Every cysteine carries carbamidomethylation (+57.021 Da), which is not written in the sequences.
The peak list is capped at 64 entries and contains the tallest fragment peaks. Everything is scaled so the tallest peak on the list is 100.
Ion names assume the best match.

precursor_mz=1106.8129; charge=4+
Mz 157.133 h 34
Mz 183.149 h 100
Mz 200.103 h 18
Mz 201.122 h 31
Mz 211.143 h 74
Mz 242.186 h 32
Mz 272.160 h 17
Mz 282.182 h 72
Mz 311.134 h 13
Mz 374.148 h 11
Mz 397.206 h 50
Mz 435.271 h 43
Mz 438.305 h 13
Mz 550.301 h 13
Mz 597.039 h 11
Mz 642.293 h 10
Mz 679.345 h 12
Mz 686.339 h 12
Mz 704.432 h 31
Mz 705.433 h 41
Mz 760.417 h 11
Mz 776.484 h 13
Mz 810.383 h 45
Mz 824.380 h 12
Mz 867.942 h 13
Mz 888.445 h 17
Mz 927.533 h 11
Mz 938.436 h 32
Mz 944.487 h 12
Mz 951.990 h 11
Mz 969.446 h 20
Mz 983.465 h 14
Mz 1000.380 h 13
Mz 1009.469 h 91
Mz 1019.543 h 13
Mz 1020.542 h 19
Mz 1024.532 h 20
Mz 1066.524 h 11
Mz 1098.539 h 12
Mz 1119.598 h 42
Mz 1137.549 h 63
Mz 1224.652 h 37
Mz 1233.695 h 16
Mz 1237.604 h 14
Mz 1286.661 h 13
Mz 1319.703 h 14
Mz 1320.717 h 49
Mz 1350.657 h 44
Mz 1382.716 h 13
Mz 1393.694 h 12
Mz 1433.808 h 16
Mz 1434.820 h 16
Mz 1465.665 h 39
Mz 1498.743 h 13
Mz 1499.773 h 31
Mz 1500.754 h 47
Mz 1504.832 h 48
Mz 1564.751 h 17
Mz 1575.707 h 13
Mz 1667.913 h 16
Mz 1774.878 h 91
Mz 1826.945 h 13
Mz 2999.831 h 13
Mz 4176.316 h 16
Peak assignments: 435.27 (y3 +LFR), 550.30 (y4 +D), 679.35 (y5 +E), 810.38 (y6 +M), 938.44 (y7 +Q), 1009.47 (y8 +A), 1137.55 (y9 +Q), 1350.66 (y11 +NV), 1465.67 (y12 +D), 1564.75 (y13 +V), 1774.88 (y15 +PL), 951.99 (y16++ +K), 282.18 (b3 +LAP), 1498.74 (y26-H2O++), 1393.69 (b13-NH3), 157.13 (a2), 397.21 (int(PLAD)), 438.31 (int(KPLV))
Ranking:
#1 LAPLADNM[Oxidation]QAQLKPLAENM[Oxidation]QAQLKPLVDNVQAQMEDLFR: fairly high, 90%
Calculated mass: 4423.2338 Da
Measured neutral mass: 4423.222 Da
Order not shown by the fragments: L1-P3, L4-L23, P25-L26, N29-V30, L37-R39

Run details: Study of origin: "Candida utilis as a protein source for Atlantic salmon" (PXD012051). Species sampled: Salmo salar. Experimental condition: material: blood plasma. The proteins had been digested by trypsin. The instrument was Q Exactive.